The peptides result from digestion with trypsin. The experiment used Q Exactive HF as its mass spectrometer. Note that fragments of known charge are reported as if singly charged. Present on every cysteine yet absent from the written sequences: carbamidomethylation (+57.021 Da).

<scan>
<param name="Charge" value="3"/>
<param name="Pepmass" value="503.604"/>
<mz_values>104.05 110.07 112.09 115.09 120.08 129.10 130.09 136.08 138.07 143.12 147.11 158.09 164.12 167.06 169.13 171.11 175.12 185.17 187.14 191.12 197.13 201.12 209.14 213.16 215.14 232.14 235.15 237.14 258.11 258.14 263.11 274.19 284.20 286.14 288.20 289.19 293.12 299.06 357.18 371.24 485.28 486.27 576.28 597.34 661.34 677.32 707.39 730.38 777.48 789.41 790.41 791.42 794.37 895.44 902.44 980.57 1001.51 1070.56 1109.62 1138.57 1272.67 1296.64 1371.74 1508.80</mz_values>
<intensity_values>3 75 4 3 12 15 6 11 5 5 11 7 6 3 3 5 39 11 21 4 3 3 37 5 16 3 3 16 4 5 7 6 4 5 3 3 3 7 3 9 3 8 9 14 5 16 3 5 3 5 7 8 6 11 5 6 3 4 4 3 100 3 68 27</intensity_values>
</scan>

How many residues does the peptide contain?
Number of residues: 12.

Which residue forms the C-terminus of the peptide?
Arginine, written R.

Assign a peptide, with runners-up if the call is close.
HVYENLRPEPVR
Confidence: 99%
Lower-ranked matches: nothing close

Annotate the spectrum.
- 110.07: Imm-H
- 112.09: Imm-R-NH3
- 136.08: Imm-Y
- 158.09: y_1-NH3
- 169.13: internal PV-CO
- 175.12: y_1
- 197.13: internal PV
- 209.14: a_2
- 237.14: b_2
- 274.19: y_2
- 357.18: internal ENL
- 371.24: y_3
- 597.34: y_5
- 895.44: b_7-NH3
- 980.57: y_8
- 1109.62: y_9
- 1138.57: b_9
- 1272.67: y_10
- 1371.74: y_11
- 1508.80: p

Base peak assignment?
At m/z 1272.67 the ion is y_10, which denotes the last 10 residues (YENLRPEPVR), charge 1+.

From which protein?
Betaine aldehyde dehydrogenase (gbsA2, A0ABY3Z0N0), residues 487 to 498.

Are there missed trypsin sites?
Zero.